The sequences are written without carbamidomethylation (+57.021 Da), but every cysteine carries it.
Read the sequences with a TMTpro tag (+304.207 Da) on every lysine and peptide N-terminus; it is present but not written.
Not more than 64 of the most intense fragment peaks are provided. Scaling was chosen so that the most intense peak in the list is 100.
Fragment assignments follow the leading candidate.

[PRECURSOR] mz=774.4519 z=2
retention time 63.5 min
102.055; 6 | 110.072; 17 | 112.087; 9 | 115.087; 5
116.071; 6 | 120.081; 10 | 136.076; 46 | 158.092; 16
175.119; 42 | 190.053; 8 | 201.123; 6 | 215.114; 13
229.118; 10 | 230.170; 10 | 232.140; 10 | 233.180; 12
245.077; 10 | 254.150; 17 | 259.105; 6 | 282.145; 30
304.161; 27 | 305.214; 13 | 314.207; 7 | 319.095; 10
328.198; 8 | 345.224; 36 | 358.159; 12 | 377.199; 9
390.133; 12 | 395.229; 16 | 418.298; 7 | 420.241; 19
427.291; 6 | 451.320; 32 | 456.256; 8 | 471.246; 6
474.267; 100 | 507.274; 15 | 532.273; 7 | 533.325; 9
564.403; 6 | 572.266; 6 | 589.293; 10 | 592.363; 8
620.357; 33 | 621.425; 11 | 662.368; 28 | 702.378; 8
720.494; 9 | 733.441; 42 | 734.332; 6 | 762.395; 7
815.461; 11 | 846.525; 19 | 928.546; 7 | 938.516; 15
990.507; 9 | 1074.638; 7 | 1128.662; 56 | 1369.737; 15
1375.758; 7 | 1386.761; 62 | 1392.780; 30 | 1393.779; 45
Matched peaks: [(102.06, "imm(E)"), (112.09, "imm(R-NH3)"), (158.09, "y1-NH3"), (175.12, "y1"), (201.12, "int SL"), (215.11, "y2-NH3"), (229.12, "int ID"), (232.14, "y2"), (245.08, "int DE"), (305.21, "intact tag"), (314.21, "int SLI"), (328.20, "y3-NH3"), (345.22, "y3"), (358.16, "int IDE"), (420.24, "b1"), (427.29, "int SLII"), (456.26, "y4-H2O"), (471.25, "int IIDE"), (474.27, "y4"), (507.27, "b2"), (572.27, "y5-NH3"), (589.29, "y5"), (592.36, "a3"), (620.36, "b3"), (702.38, "y6"), (733.44, "b4"), (815.46, "y7"), (846.53, "b5"), (928.55, "y8"), (1074.64, "b7"), (1128.66, "y10")]
Peptide call: DSLIIIDELGR
Estimated confidence: confident
Also possible: none in contention
Molecular formula: C62[13C]7H119N15[15N]2O22
Precursor error: +0.1 ppm
Matched intensity: 50%
Bonds covered: 10 of 10
Source protein: DNA mismatch repair protein Msh2 (MSH2, P43246)
Protein positions: 742-752
Species: Homo sapiens
Residues whose order the peaks leave open: none

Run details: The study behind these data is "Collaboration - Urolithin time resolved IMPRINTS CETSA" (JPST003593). The origin of the sample is Homo sapiens. The sample: strain: HEK293; material: cells; fraction: 8. Cleaved with trypsin. Precursors were fragmented using HCD; instrument: Q Exactive.